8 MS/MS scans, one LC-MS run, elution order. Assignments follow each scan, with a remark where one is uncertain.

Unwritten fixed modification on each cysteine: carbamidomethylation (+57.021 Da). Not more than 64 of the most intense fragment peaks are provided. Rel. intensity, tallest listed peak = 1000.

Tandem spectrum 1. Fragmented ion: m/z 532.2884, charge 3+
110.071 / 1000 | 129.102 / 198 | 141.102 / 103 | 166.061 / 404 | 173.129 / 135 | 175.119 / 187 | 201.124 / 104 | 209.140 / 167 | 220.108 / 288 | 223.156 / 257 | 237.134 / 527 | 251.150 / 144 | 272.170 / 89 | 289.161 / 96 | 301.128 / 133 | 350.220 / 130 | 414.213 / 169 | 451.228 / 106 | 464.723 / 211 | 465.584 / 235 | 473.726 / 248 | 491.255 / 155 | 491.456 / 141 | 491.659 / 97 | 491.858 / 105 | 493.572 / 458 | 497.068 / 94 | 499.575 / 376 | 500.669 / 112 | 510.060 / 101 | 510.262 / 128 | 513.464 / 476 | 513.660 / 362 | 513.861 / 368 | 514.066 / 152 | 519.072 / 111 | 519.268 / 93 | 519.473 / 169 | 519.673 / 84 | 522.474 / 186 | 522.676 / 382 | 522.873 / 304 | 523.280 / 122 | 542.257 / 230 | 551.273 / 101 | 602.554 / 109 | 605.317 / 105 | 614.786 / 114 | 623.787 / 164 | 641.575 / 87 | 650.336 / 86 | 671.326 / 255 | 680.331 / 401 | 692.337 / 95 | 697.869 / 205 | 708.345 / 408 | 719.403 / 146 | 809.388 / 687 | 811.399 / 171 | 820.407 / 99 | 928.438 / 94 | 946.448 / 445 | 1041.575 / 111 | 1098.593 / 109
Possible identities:
- LSPAQGPPQAQSSAKK (probable, 90%)
Organism: Mus musculus
Measured neutral mass: 1593.843 Da
Annotation: 129.102 [y1-H2O]; 173.129 [a2]; 201.124 [b2]; 465.584 [y14+++]; 605.317 [y12-NH3++]; 697.869 [y14++]; 719.403 [y7]; 1041.575 [y10]; 1098.593 [y11]
Probably co-isolated: VHIYHHTGNNTFR (3+, m/z 532.60): 175.119 [y1]; 237.134 [b2]; 350.220 [b3]; 708.345 [y6]; 809.388 [y7]; 946.448 [y8]

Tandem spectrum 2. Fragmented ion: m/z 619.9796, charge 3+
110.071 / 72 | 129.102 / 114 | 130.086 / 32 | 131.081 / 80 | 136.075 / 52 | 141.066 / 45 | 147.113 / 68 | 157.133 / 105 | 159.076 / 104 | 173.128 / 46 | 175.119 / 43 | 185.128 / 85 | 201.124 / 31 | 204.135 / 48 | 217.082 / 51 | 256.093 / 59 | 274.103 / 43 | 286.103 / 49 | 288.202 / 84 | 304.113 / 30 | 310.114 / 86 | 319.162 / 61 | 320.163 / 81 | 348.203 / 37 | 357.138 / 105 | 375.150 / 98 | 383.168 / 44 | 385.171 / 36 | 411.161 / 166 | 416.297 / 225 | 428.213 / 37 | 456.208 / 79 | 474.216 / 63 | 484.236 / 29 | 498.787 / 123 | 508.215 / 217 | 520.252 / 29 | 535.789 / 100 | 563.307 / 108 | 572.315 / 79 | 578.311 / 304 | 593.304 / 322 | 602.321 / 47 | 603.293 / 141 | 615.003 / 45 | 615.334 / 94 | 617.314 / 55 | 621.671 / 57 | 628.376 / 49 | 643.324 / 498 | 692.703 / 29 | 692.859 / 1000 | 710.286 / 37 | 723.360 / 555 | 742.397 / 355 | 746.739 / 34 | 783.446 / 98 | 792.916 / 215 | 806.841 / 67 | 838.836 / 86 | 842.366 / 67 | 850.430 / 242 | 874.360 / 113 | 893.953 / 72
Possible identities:
- ASDTVVCEGRPQVLNGR (secure, 99%)
Organism: Mus musculus
Measured neutral mass: 1856.917 Da
Annotation: 131.081 [a2]; 141.066 [b2-H2O]; 159.076 [b2]; 173.128 [int TV-CO]; 175.119 [y1]; 201.124 [int TV]; 217.082 [int DT]; 256.093 [b3-H2O]; 274.103 [b3]; 286.103 [int SDT-H2O]; 304.113 [int SDT]; 357.138 [b4-H2O]; 375.150 [b4]; 456.208 [b5-H2O]; 474.216 [b5]; 498.787 [y9++]; 563.307 [y10++]; 643.324 [y11++]; 692.859 [y12++]; 742.397 [y13++]; 783.446 [y7]; 792.916 [y14++]; 850.430 [y15++]; 893.953 [y16++]

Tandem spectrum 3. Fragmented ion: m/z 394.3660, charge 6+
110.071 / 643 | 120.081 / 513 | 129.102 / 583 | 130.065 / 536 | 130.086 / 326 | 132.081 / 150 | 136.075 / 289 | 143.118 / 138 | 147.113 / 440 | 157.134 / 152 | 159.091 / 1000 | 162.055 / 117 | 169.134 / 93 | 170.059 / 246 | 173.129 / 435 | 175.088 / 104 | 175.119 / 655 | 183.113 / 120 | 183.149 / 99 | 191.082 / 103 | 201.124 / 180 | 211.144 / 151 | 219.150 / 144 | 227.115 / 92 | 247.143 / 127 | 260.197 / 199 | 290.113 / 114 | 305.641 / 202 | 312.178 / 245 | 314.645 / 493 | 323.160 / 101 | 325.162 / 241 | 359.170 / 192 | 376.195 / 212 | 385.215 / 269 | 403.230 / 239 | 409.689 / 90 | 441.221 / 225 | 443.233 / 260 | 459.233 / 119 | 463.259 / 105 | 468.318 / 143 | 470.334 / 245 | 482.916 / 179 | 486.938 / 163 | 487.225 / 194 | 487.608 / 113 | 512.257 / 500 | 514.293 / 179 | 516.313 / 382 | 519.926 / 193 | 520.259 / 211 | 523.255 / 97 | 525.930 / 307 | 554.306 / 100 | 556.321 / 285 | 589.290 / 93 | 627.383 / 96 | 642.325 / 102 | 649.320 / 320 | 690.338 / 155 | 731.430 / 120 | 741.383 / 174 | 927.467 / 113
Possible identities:
- LSRDQWEDRIQVWHAEHR (probable, 90%)
Organism: Mus musculus
Measured neutral mass: 2360.152 Da
Annotation: 110.071 [imm H]; 159.091 [imm W]; 173.129 [a2]; 175.119 [y1]; 183.113 [b2-H2O]; 201.124 [b2]; 312.178 [y2]; 325.162 [y5++]; 359.170 [int SRD]; 409.689 [y6-NH3++]; 441.221 [y3]; 482.916 [y11+++]; 487.225 [int SRDQ]; 512.257 [y4]; 523.255 [y8-NH3++]; 525.930 [y12+++]; 649.320 [y5]

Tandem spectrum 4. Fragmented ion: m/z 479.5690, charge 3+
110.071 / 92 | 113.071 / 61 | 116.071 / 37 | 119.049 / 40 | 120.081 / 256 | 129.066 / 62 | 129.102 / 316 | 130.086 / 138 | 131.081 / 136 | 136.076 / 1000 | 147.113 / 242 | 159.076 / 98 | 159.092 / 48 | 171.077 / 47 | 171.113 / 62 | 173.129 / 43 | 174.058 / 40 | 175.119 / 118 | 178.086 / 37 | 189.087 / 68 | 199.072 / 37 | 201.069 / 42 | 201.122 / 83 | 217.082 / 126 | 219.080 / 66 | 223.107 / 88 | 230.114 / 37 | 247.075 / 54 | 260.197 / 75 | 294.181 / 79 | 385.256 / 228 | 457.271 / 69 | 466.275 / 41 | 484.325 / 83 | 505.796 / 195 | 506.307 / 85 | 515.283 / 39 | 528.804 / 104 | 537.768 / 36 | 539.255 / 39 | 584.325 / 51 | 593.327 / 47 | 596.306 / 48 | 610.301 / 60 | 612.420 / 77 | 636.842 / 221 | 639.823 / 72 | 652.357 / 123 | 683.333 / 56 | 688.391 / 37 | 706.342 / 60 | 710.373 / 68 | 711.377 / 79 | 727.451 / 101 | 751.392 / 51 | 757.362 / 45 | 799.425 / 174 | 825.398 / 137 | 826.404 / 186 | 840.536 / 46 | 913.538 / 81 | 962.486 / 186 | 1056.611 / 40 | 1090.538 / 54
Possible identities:
- ASSTQYFWYRK (secure, 99%)
Measured neutral mass: 1435.685 Da
Annotation: 120.081 [imm F]; 129.102 [y1-H2O]; 130.086 [y1-NH3]; 131.081 [a2]; 136.076 [imm Y]; 147.113 [y1]; 159.076 [b2]; 159.092 [imm W]; 171.077 [int ST-H2O]; 189.087 [int ST]; 230.114 [int TQ]; 466.275 [y3]; 596.306 [y8++]; 639.823 [y9++]; 652.357 [y4]; 683.333 [y10++]; 799.425 [y5]; 962.486 [y6]; 1090.538 [y7]

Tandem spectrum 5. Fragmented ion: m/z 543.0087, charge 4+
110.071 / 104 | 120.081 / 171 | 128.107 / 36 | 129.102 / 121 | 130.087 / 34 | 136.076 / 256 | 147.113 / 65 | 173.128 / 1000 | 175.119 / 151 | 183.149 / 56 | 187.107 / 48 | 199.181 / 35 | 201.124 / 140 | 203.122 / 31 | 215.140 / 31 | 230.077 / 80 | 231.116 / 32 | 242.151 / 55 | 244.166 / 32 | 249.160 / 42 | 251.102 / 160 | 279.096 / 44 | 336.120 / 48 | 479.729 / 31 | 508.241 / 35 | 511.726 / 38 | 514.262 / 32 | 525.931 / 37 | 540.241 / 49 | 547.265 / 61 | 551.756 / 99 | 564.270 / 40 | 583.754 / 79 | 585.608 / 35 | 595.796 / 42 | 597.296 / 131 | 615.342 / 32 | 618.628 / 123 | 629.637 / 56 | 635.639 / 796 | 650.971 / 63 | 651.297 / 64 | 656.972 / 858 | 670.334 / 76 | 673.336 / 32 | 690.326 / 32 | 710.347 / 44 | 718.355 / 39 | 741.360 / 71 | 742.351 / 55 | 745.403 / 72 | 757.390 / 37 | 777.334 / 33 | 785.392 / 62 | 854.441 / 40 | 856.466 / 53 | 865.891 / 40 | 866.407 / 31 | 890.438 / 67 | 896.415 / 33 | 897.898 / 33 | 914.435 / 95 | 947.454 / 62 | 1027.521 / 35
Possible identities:
- SIDVDRGFLSGPMGSGM[Oxidation]RDR (favoured, 80%)
- SIDVDRGFLSGPM[Oxidation]GSGMRDR (outside chance, 20%)
Same sequence; the site is what is uncertain.
Organism: Mus musculus
Measured neutral mass: 2168.006 Da
Annotation (first sequence): 120.081 [imm F]; 173.128 [a2]; 175.119 [y1]; 201.124 [b2]; 479.729 [y9-CH4SO++]; 508.241 [y10-CH4SO++]; 511.726 [y9++]; 540.241 [y10++]; 547.265 [y15+++]; 551.756 [y11-CH4SO++]; 583.754 [y11++]; 585.608 [y16+++]; 618.628 [y17+++]; 656.972 [y18+++]; 673.336 [y6-CH4SO]; 777.334 [y7-NH3]; 890.438 [b8]

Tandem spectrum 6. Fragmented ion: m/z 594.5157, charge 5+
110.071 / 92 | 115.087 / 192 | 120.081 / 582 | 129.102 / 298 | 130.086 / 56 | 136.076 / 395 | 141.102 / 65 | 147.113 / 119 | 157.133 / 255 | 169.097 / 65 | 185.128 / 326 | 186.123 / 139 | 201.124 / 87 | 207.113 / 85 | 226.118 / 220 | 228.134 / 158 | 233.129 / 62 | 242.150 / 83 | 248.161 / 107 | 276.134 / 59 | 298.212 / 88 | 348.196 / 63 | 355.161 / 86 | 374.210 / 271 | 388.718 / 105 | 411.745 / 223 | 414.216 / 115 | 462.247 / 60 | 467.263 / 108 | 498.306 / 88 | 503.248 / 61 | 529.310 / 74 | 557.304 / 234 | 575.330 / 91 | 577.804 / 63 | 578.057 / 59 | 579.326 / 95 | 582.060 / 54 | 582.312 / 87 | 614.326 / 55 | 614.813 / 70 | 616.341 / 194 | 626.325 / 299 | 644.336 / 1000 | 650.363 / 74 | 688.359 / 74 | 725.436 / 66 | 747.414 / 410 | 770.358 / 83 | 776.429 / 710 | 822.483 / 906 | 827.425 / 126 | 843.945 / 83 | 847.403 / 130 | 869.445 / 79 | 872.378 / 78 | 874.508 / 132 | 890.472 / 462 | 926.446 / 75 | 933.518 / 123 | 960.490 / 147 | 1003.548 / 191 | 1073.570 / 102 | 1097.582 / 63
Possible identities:
- ERLSASPQEVGKPYLESFQPNLHITK (probable, 90%)
Organism: Mus musculus
Measured neutral mass: 2967.542 Da
Annotation: 110.071 [imm H]; 120.081 [imm F]; 129.102 [y1-H2O]; 130.086 [y1-NH3]; 136.076 [imm Y]; 147.113 [y1]; 186.123 [int GK]; 201.124 [int LS]; 226.118 [int PQ]; 228.134 [int NL]; 248.161 [y2]; 276.134 [int FQ]; 355.161 [int PQE]; 374.210 [int PYL]; 411.745 [y7++]; 462.247 [int PNLH]; 467.263 [y8-NH3++]; 498.306 [y4]; 503.248 [int PYLE]; 529.310 [a5]; 557.304 [b5]; 575.330 [int PNLHI]; 616.341 [a6]; 626.325 [b6-H2O]; 644.336 [b6]; 725.436 [y6]; 822.483 [y7]; 843.945 [y14++]; 869.445 [b8]; 933.518 [y8-NH3]

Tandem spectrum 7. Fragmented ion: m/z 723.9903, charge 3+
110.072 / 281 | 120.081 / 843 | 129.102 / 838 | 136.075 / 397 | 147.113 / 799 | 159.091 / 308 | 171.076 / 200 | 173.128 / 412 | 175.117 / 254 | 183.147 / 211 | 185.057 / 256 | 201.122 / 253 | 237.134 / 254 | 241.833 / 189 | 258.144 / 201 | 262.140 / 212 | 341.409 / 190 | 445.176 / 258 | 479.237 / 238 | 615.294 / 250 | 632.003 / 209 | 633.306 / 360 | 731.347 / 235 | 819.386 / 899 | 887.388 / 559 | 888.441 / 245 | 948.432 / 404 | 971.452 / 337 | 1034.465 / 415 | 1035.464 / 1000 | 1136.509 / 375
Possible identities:
- DNSERTPSFTSEWEEIDK (probable, 90%)
Organism: Mus musculus
Measured neutral mass: 2168.949 Da
Annotation: 120.081 [imm F]; 129.102 [y1-H2O]; 147.113 [y1]; 159.091 [imm W]; 262.140 [y2]; 615.294 [y5-H2O]; 633.306 [y5]; 819.386 [y6]; 887.388 [b8]; 948.432 [y7]; 1035.464 [y8]; 1136.509 [y9]

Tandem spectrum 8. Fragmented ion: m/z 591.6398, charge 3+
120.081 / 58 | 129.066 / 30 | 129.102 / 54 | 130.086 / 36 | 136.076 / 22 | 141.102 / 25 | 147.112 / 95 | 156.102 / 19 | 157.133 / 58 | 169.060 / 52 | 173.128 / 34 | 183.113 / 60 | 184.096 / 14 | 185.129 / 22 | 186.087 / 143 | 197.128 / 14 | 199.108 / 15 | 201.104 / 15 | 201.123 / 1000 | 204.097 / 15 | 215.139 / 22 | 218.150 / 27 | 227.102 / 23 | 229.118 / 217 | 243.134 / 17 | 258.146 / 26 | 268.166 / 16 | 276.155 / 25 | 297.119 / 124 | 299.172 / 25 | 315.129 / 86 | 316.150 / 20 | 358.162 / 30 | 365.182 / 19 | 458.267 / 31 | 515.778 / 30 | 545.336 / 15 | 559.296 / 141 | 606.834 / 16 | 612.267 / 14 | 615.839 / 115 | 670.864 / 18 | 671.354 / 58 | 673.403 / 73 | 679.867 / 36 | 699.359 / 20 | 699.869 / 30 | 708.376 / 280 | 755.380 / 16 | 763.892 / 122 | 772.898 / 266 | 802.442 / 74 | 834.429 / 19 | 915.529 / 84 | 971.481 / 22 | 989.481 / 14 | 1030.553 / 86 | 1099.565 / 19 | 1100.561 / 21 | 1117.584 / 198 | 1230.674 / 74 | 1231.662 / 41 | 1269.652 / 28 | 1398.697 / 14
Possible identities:
- DLEGQLSDLEQRLEK (secure, 99%)
Measured neutral mass: 1771.898 Da
Annotation: 129.102 [y1-H2O]; 130.086 [y1-NH3]; 147.112 [y1]; 186.087 [int GQ]; 201.123 [a2]; 215.139 [int LE-CO]; 229.118 [b2]; 243.134 [int LE]; 258.146 [y2-H2O]; 276.155 [y2]; 297.119 [int EGQ-H2O]; 299.172 [int GQL]; 315.129 [int EGQ]; 316.150 [int LSD]; 358.162 [b3]; 458.267 [y7++]; 515.778 [y8++]; 545.336 [y4]; 559.296 [y9++]; 606.834 [y10-H2O++]; 615.839 [y10++]; 670.864 [y11-H2O++]; 671.354 [y11-NH3++]; 673.403 [y5]; 679.867 [y11++]; 699.869 [y12-NH3++]; 708.376 [y12++]; 763.892 [y13-H2O++]; 772.898 [y13++]; 802.442 [y6]; 915.529 [y7]; 971.481 [b9]; 1030.553 [y8]; 1099.565 [y9-H2O]; 1100.561 [y9-NH3]; 1117.584 [y9]; 1230.674 [y10]

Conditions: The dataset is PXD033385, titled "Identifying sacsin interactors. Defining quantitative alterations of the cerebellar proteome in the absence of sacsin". Species in the dataset: Homo sapiens and Mus musculus. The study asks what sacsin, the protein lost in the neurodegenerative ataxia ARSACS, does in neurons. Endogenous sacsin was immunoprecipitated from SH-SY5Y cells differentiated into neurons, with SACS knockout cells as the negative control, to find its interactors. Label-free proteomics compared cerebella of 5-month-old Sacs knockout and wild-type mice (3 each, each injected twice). Sample details: strain: C57BL/6; material: cerebellum; genotype: wild type; extract: whole tissue lysate (8 M urea); method: Orbitrap Exploris 480. Enzymatic digestion was performed using trypsin. Peptides were fragmented with HCD.